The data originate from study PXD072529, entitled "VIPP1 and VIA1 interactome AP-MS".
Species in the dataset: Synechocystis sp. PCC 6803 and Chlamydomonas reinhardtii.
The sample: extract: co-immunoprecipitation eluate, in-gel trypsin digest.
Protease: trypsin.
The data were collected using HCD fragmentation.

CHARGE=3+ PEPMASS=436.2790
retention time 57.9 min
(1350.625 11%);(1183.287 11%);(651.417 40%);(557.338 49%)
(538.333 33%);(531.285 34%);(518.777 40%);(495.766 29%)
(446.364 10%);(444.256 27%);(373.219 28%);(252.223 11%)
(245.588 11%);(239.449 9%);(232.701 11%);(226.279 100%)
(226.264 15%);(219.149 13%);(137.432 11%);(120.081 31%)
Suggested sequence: KALPGALVLAPTR, probability 0.90
PTMs: none
Chemical formula: C60H107N17O15
Theoretical neutral mass: 1305.8133 Da
Error: +1.5 ppm
Matched intensity: 34%
Protein: RNA helicase (CHLRE_10g427700v5, A0A2K3D9L7)
Position in protein: 238-250
Protein's organism: Chlamydomonas reinhardtii
Residues the ladder does not order: K1-A6, P11-R13
Assignments:
| m/z | ion |
|---|---|
| 373.219 | y3 |
| 444.256 | y4 |
| 538.333 | b6 |
| 557.338 | y5 |
| 651.417 | b7 |